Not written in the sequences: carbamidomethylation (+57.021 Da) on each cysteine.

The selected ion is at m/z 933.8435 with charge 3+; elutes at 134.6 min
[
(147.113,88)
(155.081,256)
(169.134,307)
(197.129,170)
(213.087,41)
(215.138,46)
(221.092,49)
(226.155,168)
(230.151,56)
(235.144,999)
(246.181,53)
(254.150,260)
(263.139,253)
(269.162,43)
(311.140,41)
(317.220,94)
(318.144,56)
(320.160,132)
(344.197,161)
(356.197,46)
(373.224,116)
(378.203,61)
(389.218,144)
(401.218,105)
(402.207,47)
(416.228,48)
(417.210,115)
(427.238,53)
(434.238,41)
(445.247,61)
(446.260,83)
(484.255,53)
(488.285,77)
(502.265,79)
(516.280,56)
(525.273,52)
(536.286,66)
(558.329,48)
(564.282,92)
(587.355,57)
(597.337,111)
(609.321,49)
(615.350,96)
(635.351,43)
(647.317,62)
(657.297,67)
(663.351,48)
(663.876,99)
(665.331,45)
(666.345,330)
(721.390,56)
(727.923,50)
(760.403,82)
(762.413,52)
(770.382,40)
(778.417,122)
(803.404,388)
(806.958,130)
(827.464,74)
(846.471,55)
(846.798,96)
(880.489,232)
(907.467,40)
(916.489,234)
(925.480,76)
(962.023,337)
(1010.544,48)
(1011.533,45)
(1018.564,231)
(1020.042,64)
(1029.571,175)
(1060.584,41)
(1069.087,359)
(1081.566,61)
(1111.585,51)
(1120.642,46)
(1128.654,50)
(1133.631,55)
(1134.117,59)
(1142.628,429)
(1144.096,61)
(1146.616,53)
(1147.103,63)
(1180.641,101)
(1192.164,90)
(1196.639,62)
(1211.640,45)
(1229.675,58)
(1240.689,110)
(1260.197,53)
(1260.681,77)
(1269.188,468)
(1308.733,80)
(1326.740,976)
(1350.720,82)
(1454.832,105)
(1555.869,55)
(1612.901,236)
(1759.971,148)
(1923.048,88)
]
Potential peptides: {"VYGPVFTLYFGTKPTVILHGYEAVK": "99%"}
Mods: none | Calculated monoisotopic mass: 2798.5047 Da | Mass error: +1.4 ppm | Matched intensity: 81% | Backbone bonds with an ion: 24 of 24 | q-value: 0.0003
Interpreted peaks: 147.11 (y1+), 155.08 (int. GP), 169.13 (int. PV-CO), 197.13 (int. PV), 215.14 (int. TL), 221.09 (int. YG), 226.16 (int. KP), 230.15 (int. TK), 235.14 (a2+), 246.18 (y2+), 254.15 (int. GPV), 263.14 (b2+), 311.14 (int. YF), 317.22 (y3+), 318.14 (int. YGP), 320.16 (b3+), 344.20 (int. PVF), 378.20 (int. TLY), 389.22 (a4+), 401.22 (int. GPVF), 402.21 (y7++), 417.21 (b4+), 434.24 (int. FGTK), 445.25 (int. PVFT), 446.26 (y4+), 488.29 (a5+), 516.28 (b5+), 525.27 (int. FTLY), 558.33 (int. PVFTL), 609.32 (y5+), 615.35 (y11++), 635.35 (a6+), 663.35 (b6+), 663.88 (y12++), 666.35 (y6+), 721.39 (int. PVFTLY), 727.92 (y13++), 803.40 (y7+), 806.96 (y15++), 880.49 (y16++), 916.49 (y8+), 962.02 (y17++), 1018.56 (y18++), 1029.57 (y9+), 1060.58 (y19-NH3++), 1069.09 (y19++), 1128.65 (y10+), 1133.63 (y20-H2O++), 1134.12 (y20-NH3++), 1142.63 (y20++), 1192.16 (y21++), 1229.68 (y11+), 1240.69 (y22++), 1260.20 (y23-H2O++), 1260.68 (y23-NH3++), 1269.19 (y23++), 1308.73 (y12-H2O+), 1326.74 (y12+), 1350.72 (y24++), 1454.83 (y13+), 1555.87 (y14+), 1612.90 (y15+), 1759.97 (y16+), 1923.05 (y17+)

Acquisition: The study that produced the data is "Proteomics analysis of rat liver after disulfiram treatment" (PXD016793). The sample analysed here came from Rattus norvegicus. The sample: strain: Sprague-Dawley; material: liver; treatment: disulfiram; dose: 100 mg/kg body weight; medium: standard diet; time: 12 weeks. Peptides were generated by digestion with trypsin. Peptides were fragmented with HCD and the spectra were recorded on Q Exactive.